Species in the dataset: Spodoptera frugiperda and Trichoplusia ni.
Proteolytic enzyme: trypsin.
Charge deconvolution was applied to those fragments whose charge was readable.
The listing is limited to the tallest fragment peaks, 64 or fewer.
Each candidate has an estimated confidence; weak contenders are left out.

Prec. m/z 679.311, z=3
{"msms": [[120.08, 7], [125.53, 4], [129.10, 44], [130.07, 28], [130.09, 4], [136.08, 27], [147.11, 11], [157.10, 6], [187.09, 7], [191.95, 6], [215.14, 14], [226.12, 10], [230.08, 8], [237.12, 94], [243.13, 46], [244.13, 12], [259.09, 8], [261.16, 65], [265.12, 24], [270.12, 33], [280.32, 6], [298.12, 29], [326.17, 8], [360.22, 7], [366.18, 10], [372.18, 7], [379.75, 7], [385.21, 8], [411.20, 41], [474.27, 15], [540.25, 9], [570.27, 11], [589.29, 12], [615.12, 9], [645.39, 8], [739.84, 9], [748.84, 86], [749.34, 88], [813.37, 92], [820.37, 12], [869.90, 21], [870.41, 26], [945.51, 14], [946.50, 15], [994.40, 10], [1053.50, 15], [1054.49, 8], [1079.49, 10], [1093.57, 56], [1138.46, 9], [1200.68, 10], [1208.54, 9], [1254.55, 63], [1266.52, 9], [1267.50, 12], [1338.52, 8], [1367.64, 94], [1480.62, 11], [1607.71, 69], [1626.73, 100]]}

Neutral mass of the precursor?
Neutral mass = 3 × (m/z − 1.00728) = 2034.911 Da.

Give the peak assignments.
{"129.10": "y1-H2O", "130.09": "y1-NH3", "136.08": "Imm-Y", "147.11": "y1", "215.14": "int. LE-CO", "230.08": "int. DN", "243.13": "int. LE", "244.13": "y2-NH3", "259.09": "int. EE", "261.16": "y2", "270.12": "a2", "298.12": "b2", "360.22": "y3", "372.18": "int. LEE", "411.20": "b3", "474.27": "y4", "540.25": "b4", "570.27": "y9++", "589.29": "y5", "739.84": "y12-H2O++", "748.84": "y12++", "749.34": "y12++ iso1", "813.37": "y13++", "820.37": "y7", "869.90": "y14++", "1053.50": "b8", "1254.55": "y10", "1367.64": "y11", "1607.71": "y13-H2O"}

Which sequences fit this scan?
1. (pyro)-QWLEEIDRYAC(cam)DNVNK 99%

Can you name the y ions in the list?
y1, y2, y3, y4, y5, y7, y9, y10, y11, y12, y13 and y14.

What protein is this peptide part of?
Ras-related protein ORAB-1 (LOC118275389, A0A9R0EPK8, Spodoptera frugiperda), residues 101 to 116 (other genes whose proteins hold it: 1).

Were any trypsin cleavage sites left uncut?
Uncut after R8; total 1.